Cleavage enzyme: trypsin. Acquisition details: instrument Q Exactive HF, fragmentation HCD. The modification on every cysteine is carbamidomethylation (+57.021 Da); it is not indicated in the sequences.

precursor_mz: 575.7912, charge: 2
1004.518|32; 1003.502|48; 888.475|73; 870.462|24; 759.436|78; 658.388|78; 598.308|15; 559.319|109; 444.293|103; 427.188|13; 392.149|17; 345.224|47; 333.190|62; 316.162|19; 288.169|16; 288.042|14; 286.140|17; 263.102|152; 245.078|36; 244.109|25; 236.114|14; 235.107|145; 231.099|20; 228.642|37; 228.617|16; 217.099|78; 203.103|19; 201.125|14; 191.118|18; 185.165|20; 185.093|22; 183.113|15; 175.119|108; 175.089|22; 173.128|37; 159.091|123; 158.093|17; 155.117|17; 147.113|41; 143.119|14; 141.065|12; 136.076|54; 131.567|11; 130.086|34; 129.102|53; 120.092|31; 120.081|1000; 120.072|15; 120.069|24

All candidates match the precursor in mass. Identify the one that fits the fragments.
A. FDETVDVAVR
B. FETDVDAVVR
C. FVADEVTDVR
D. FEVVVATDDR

A: FDETVDVAVR.

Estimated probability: 0.99
Annotated peaks: 120.081 = F immonium, 158.093 = y1-NH3, 173.128 = int TV-CO, 175.119 = y1, 183.113 = int TV-H2O, 201.125 = int TV, 203.103 = int ET-CO, 231.099 = int ET, 235.107 = a2, 245.078 = int DE, 263.102 = b2, 286.140 = int DVA, 345.224 = y3, 392.149 = b3, 444.293 = y4, 559.319 = y5, 658.388 = y6, 759.436 = y7, 870.462 = y8-H2O, 888.475 = y8, 1003.502 = y9